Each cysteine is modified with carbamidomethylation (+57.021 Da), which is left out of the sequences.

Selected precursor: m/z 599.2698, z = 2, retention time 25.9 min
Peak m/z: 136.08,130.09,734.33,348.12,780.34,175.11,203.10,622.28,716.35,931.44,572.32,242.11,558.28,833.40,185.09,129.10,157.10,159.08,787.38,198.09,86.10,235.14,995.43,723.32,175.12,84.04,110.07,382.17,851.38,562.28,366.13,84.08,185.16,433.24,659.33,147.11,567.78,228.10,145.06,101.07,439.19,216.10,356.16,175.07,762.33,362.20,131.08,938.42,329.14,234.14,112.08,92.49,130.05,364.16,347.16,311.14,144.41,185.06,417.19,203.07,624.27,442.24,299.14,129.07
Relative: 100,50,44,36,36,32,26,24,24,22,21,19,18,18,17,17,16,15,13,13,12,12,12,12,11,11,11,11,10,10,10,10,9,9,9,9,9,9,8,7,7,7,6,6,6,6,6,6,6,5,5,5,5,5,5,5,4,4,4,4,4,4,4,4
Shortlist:
1. TTGSAGTGGM[+15.9949]WR (0.99)
PTMs: oxidation on M10; Chemical formula: C48H76N16O18S; Backbone bonds with an ion: 7 of 11; From protein: SEC61 translocon subunit beta (SEC61B, A0A671UFS7)
Fragment assignments: 175.12 y1; 622.28 y5; 723.32 y6; 780.34 y7; 851.38 y8; 938.42 y9; 995.43 y10; 203.10 b2; 347.16 b4; 558.28 y5-CH4SO; 659.33 y6-CH4SO; 716.35 y7-CH4SO; 762.33 y7-H2O; 787.38 y8-CH4SO; 417.19 y8-H2O++; 931.44 y10-CH4SO; 185.09 b2-H2O; 242.11 b3-H2O; 329.14 b4-H2O; 175.11 a2; 198.09 int. GSA-H2O; 216.10 int. GSA

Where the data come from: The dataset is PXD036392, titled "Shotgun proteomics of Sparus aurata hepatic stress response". The sample material stems from Sparus aurata. The protease used was trypsin. Mass spectrometer used: Q Exactive.